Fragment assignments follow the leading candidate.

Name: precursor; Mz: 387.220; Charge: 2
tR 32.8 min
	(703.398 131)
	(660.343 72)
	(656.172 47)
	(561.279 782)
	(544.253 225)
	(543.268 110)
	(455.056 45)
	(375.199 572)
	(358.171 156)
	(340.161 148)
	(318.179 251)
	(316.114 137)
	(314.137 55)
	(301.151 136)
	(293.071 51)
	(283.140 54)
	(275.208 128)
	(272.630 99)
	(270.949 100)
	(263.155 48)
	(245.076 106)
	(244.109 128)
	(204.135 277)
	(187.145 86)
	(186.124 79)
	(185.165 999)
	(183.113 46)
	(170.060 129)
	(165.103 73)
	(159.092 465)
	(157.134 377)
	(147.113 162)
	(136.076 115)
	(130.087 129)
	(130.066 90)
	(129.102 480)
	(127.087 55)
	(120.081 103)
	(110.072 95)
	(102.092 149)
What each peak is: 129.102 is y1-H2O | 130.087 is y1-NH3 | 147.113 is y1 | 159.092 is imm W | 185.165 is a2 | 186.124 is y2-H2O | 204.135 is y2 | 244.109 is int. WG | 272.630 is y5-NH3^2+ | 301.151 is y3-NH3 | 318.179 is y3 | 358.171 is y4-NH3 | 375.199 is y4 | 544.253 is y5-NH3 | 561.279 is y5 | 660.343 is y6
ID: LVWGNGK
Assignment confidence: 99%
Next best: none in contention
Formula: C36H56N10O9
Theoretical neutral mass: 772.4232 Da
Bond coverage: 6 of 6
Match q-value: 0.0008
Precursor neutral mass: 772.425 Da
Residues whose order the peaks leave open: none

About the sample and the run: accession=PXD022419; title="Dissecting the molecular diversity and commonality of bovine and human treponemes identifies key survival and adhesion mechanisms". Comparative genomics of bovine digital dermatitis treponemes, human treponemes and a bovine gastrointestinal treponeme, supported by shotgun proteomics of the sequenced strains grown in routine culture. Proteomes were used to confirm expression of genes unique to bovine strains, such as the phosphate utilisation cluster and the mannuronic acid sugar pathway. Conditions of this sample: material: cell pellet. Proteins were cut into peptides with trypsin. The instrument in this experiment was Q Exactive.